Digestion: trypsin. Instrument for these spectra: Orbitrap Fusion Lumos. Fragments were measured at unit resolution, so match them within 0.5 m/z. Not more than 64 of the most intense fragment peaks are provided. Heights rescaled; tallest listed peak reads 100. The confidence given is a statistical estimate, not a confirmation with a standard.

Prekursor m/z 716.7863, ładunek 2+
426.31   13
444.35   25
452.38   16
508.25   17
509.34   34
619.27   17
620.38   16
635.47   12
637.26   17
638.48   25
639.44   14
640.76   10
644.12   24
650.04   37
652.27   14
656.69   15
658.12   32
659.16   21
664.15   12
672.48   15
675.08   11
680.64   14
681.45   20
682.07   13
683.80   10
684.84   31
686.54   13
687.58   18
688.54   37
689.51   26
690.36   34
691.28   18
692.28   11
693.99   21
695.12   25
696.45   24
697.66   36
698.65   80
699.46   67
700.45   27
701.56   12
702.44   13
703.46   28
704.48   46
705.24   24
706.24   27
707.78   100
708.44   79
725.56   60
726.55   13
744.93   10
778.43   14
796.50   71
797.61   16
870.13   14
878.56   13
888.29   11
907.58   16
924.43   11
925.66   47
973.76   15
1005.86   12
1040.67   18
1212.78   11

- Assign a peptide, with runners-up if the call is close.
  YGGDDEASEGYGGR (prob. 99%)

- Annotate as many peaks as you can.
  y4 452.38
b5 508.25
y5 509.34
b6-H2O 619.27
y13 2+ 635.47
b6 637.26
y6 638.48
b7-H2O 690.36
b7-H2O isotope 691.28
precursor-H2O 2+ 707.78
y7 725.56
y7 isotope 726.55
y8 796.50
y8 isotope 797.61
b9 924.43
y9 925.66
y10 1040.67
y12 1212.78

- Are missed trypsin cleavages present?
  None.